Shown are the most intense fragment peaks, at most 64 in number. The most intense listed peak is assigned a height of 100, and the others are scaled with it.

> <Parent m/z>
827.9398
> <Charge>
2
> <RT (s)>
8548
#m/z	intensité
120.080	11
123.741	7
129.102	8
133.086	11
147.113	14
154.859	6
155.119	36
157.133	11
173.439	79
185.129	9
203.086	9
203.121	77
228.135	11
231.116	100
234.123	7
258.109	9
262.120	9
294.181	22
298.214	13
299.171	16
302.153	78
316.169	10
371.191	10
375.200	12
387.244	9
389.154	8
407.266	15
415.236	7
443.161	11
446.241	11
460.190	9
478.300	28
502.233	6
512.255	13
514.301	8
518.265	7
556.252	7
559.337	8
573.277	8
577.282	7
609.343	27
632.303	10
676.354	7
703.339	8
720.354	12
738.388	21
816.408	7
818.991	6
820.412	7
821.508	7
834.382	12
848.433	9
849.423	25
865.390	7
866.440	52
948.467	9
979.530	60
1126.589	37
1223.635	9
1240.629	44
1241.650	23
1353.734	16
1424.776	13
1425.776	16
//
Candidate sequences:
1. VMALNFIQEMALFK, 99%
Monoisotopic mass: 1653.8623 Da
Mass error: +1.7 ppm
Explained intensity: 72%
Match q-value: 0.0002
Species: Mus musculus
Order taken from the database: V1-M2
Peaks accounted for: F immonium (120.080) | y1-H2O (129.102) | y1 (147.113) | internal-AL-CO (157.133) | internal-AL (185.129) | internal-MA (203.086) | a2 (203.121) | internal-LN (228.135) | b2 (231.116) | internal-NF-CO (234.123) | internal-QE (258.109) | internal-NF (262.120) | y2 (294.181) | internal-ALN (299.171) | b3 (302.153) | internal-MAL (316.169) | internal-IQE (371.191) | internal-LNF (375.200) | a4 (387.244) | y3 (407.266) | b4 (415.236) | internal-ALNF (446.241) | y4 (478.300) | internal-IQEM (502.233) | b5-NH3 (512.255) | y5 (609.343) | b6 (676.354) | y6 (738.388) | y7-H2O (848.433) | y7-NH3 (849.423) | y7 (866.440) | y8 (979.530) | y9 (1126.589) | y10-NH3 (1223.635) | y10 (1240.629) | y11 (1353.734) | y12 (1424.776) | y12 13C (1425.776)

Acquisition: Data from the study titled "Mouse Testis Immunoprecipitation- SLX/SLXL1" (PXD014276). Sample: Mus musculus. Sample details: material: testis lysate; treatment: SLX/SLXL1 antibody immunoprecipitation. The enzyme used for digestion was trypsin. Ion dissociation was performed by HCD.